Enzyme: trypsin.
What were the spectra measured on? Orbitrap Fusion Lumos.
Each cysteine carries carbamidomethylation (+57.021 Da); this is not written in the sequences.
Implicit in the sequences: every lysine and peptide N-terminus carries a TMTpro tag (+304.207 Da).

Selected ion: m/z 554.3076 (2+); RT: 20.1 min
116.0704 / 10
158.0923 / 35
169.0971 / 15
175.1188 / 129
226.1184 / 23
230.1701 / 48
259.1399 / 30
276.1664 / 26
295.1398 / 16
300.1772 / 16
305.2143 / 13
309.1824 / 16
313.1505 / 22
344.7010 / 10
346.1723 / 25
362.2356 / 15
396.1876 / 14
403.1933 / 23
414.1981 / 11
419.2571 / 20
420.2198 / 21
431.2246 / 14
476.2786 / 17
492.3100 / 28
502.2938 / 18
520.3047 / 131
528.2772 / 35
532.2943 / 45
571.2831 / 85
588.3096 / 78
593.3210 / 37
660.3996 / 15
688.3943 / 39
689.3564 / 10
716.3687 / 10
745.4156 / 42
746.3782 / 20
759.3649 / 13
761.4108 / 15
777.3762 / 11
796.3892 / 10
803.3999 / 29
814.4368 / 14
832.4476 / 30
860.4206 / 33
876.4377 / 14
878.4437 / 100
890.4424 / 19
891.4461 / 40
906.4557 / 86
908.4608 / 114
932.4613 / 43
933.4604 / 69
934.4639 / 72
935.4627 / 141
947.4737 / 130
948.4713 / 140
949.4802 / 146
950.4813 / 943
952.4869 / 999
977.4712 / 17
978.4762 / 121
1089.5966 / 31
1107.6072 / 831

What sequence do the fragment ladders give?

The precursor, m/z 554.3076 with charge state 2+, has neutral mass 1106.601 Da.

y ladder from the C-terminus, baseline water + proton = 19.018:
y1 175.1188: +156.1010 = R
y2 276.1664: +101.0476 = T
y4 420.2198: +144.0534 = perhaps G + S (order unknown)
y6 588.3096: +168.0898 = perhaps A + P (order unknown)
y7 689.3564: +101.0468 = T
y8 746.3782: +57.0218 = G
From the last y ion to the whole peptide (MH+): 361.23 = G with the terminal +304.21

For the b series, read from the N-terminus and start from a proton (1.007):
b1 362.2356: +361.2283 = G with the terminal +304.21
b2 419.2571: +57.0215 = G
b3 520.3047: +101.0476 = T
b5 688.3943: +168.0896 = perhaps A + P (order unknown)
b6 745.4156: +57.0213 = G
b7 832.4476: +87.0320 = S
Subtracting water and the last b ion from MH+: 257.15 = perhaps R + T (order unknown)

What the steps support is GGT(168.0896 Da)GSTR; they leave the rest open.

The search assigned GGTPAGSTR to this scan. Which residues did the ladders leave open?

The gap of 168.0896 is PA, calculated 168.090.
Calculated mass 1106.600 Da; observed 1106.601 Da.

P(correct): 99%
What each peak is: 158.0923 (y1-NH3); 175.1188 (y1); 259.1399 (y2-NH3); 276.1664 (y2); 305.2143 (tag ion); 346.1723 (y3-NH3); 362.2356 (b1); 403.1933 (y4-NH3); 419.2571 (b2); 420.2198 (y4); 492.3100 (a3); 502.2938 (b3-H2O); 520.3047 (b3); 571.2831 (y6-NH3); 588.3096 (y6); 660.3996 (a5); 688.3943 (b5); 689.3564 (y7); 745.4156 (b6); 746.3782 (y8); 814.4368 (b7-H2O); 832.4476 (b7); 1107.6072 (p)